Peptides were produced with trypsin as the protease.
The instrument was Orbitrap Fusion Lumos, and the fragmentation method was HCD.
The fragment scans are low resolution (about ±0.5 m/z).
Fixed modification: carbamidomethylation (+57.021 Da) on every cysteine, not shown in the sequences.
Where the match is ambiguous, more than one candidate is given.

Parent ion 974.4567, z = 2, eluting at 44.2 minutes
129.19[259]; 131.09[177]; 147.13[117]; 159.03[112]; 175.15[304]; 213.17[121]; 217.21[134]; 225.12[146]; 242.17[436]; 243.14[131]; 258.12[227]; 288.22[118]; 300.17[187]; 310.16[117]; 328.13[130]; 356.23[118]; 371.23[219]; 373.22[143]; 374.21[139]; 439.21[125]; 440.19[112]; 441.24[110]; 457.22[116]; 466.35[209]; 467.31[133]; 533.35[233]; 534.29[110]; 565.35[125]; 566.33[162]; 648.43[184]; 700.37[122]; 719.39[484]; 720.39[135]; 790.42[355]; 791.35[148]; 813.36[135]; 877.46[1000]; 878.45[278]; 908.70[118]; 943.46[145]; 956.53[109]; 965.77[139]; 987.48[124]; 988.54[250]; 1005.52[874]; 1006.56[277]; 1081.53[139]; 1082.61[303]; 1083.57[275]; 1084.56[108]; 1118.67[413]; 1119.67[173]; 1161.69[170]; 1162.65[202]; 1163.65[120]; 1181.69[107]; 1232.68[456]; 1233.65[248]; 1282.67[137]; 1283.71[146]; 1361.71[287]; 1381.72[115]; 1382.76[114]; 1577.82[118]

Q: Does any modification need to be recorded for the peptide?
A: No.

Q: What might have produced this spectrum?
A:
- IQESEENLQSAGENMIR [0.99]

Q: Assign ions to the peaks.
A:
175.15 y(1)
225.12 b(2)-NH3
242.17 b(2)
288.22 y(2)
371.23 b(3)
439.21 y(8)++
533.35 y(4)
534.29 y(4) M+1
719.39 y(6)
720.39 y(6) M+1
790.42 y(7)
791.35 y(7) M+1
813.36 b(7)-NH3
877.46 y(8)
878.45 y(8) M+1
943.46 b(8)
965.77 parent-H2O++
987.48 y(9)-H2O
1005.52 y(9)
1006.56 y(9) M+1
1118.67 y(10)
1119.67 y(10) M+1
1232.68 y(11)
1233.65 y(11) M+1
1361.71 y(12)
1577.82 y(14)

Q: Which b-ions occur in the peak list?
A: b2, b3 and b8.

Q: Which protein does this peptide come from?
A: Tropomyosin (A0A913XTS2), residues 148 to 164.